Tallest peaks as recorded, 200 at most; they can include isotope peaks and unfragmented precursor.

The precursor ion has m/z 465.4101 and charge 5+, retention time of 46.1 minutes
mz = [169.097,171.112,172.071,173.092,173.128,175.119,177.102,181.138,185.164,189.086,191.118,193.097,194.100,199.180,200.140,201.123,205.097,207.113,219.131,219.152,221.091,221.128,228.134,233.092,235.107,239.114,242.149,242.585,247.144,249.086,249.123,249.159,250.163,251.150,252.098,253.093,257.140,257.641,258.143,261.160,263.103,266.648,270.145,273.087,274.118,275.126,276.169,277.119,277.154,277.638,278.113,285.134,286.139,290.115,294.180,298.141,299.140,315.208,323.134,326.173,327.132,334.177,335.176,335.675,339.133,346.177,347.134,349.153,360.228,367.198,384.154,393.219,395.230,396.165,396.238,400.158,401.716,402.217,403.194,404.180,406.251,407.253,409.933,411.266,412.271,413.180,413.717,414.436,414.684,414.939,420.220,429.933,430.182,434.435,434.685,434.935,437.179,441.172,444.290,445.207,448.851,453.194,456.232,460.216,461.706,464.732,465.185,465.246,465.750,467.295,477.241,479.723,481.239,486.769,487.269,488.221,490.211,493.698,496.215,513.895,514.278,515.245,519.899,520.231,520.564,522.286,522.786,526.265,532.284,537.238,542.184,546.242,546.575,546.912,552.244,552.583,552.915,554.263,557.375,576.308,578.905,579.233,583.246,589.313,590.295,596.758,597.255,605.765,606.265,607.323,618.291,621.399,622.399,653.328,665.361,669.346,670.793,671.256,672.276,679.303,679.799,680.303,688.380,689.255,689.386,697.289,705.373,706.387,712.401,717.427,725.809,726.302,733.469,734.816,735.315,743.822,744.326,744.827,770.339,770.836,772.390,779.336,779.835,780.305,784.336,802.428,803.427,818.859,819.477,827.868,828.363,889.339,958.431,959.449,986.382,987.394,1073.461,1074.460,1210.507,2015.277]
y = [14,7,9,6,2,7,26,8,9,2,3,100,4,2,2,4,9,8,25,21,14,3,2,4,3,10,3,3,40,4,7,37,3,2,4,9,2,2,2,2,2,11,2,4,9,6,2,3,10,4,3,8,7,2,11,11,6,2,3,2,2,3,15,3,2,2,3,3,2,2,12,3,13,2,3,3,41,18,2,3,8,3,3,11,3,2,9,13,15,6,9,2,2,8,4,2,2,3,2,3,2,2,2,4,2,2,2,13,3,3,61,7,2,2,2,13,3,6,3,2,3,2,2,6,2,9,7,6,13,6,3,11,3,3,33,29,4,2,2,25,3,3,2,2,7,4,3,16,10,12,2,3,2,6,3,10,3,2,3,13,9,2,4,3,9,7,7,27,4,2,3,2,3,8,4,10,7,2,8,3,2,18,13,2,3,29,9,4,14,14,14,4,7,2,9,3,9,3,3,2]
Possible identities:
1. GYYLGNPAEFHDSSDHHTFK as its M+1 isotope, fairly confident
2. GYYLGN[+0.9840]PAEFHDSSDHHTFK, doubtful
A deamidated peptide is hard to tell from a heavier isotope of the unmodified one.
Molecular formula: C105H140N28O33 | Calculated monoisotopic mass: 2321.0138 Da | Matched intensity: 37% | Backbone bonds with an ion: 15 of 19 | Protein match: Reticulocalbin-1 (RCN1, Q15293) | Species: Homo sapiens | Precursor neutral mass: 2322.014 Da (M+1 peak) | Order not fixed by the main ion series: G1-Y2, L4-G5, S14-D15, F19-K20
Peak annotations under the best match:
193.097	a2
194.100	a2 13C
221.091	b2
257.641	y4-H2O++
258.143	y4-H2O++ 13C
266.648	y4++
276.169	y2-H2O
277.154	y2-NH3
294.180	y2
298.141	PAE internal
326.173	y5-H2O++
334.177	YLG internal
335.176	y5++
335.675	y5++ 13C
384.154	b3
395.230	y3
400.158	FHD internal
404.180	y10+++
445.207	PAEF internal
453.194	y11+++
479.723	y8++
496.215	y12+++
514.278	y4-H2O
519.899	y13+++
520.231	y13+++ 13C
520.564	y13+++ 13C2
526.265	a5
532.284	y4
537.238	y9++
552.244	y14+++
552.583	y14+++ 13C
552.915	y14+++ 13C2
554.263	b5
596.758	y10-H2O++
597.255	y10-H2O++ 13C
605.765	y10++
606.265	y10++ 13C
669.346	y5
670.793	y11-NH3++
679.303	y11++
679.799	y11++ 13C
680.303	y11++ 13C2
697.289	PAEFHD internal
726.302	b13++
734.816	y12-H2O++
735.315	y12-H2O++ 13C
743.822	y12++
744.326	y12++ 13C
744.827	y12++ 13C2
770.339	y13-H2O++
770.836	y13-H2O++ 13C
779.336	y13++
779.835	y13++ 13C
818.859	y14-H2O++
827.868	y14++
828.363	y14++ 13C
958.431	y8
1073.461	y9
1074.460	y9 13C
1210.507	y10

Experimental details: Source species: Homo sapiens. Sample conditions: strain: HCA2-hTert; material: primary fibroblasts; genotype: ATG7 knockout; treatment: heavy SILAC labeling (13C6 Arg, 13C6 Lys); time: 4 days of labeling; medium: SILAC MEM with 15% dialyzed FBS; setting: confluent quiescent culture. The peptide ions were fragmented by HCD.